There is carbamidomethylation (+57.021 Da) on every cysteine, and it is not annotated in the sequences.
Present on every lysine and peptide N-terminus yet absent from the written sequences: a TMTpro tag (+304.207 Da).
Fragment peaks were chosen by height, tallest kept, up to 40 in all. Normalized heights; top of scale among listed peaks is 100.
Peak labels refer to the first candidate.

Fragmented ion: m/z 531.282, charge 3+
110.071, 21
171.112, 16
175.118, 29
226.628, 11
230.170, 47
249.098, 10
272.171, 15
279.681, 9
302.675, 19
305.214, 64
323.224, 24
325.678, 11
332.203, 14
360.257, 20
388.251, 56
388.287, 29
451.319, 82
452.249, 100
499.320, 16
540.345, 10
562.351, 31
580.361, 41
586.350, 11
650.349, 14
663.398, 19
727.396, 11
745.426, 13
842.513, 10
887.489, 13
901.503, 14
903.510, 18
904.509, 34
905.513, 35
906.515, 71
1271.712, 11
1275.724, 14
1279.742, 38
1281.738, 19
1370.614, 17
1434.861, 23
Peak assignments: y(1) +K 451.32; y(2) +E 580.36; y(3) +M(ox) 727.40; b(1) +M(ox) 452.25; b(3) +PT 650.35; y(2)-H2O 562.35; y(3)-CH4SO 663.40; b(3)-CH4SO 586.35; tag ion 305.21
ID: M(ox)PTSQM(ox)EK
Estimated confidence: 99%
Elemental formula: C54[13C]14H116N12[15N]4O22S2; Calculated monoisotopic mass: 1590.8243 Da; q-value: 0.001; Protein: Growth factor receptor-bound protein 10 (Grb10, Q60760); Position in protein: 184-191; Protein's organism: Mus musculus; Observed mass: 1590.824 Da; Residues the ladder does not order: P2-T3, S4-Q5

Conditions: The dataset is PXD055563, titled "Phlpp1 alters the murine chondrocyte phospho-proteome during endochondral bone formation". The sample was sourced from Mus musculus. Recorded for this sample: material: chondrocytes; extract: total protein (unenriched); fraction: 12. The peptides come from proteins digested with trypsin. The mass spectrometer used for acquisition was Orbitrap Fusion Lumos.